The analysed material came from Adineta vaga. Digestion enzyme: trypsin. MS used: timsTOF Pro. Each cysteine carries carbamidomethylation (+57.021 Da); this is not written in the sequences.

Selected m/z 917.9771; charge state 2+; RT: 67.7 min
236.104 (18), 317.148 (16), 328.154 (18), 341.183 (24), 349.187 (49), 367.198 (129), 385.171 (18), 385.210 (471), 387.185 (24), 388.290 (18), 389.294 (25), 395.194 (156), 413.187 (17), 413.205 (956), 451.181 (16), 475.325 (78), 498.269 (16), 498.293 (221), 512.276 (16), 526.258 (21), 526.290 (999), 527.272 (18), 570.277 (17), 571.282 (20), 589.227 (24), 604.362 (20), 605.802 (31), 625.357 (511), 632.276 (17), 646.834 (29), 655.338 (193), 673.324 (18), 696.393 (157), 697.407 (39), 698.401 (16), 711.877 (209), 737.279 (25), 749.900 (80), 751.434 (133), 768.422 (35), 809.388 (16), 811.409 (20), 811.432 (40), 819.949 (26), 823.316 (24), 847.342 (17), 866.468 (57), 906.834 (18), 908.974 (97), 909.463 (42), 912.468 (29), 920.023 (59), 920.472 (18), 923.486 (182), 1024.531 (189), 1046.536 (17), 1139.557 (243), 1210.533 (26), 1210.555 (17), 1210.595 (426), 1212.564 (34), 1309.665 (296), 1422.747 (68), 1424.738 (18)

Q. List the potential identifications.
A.
1. [Gln->pyro-Glu]-QSTIIVADTGDFESLKK (almost certain)

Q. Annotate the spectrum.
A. 385.210 [a4], 387.185 [internal-VADT], 388.290 [y3], 395.194 [b4-H2O], 413.205 [b4], 475.325 [y4], 498.293 [a5], 526.290 [b5], 570.277 [y10²⁺], 604.362 [y5], 605.802 [y11²⁺], 625.357 [b6], 655.338 [y12²⁺], 696.393 [b7], 711.877 [y13²⁺], 751.434 [y6], 768.422 [y14²⁺], 811.409 [b8], 866.468 [y7], 908.974 [prec-H2O²⁺], 909.463 [prec-NH3²⁺], 912.468 [b9], 923.486 [y8], 1024.531 [y9], 1139.557 [y10], 1210.595 [y11], 1309.665 [y12], 1422.747 [y13]

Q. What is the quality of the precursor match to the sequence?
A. Against the calculated m/z of 917.9753, the error is +2.0 ppm.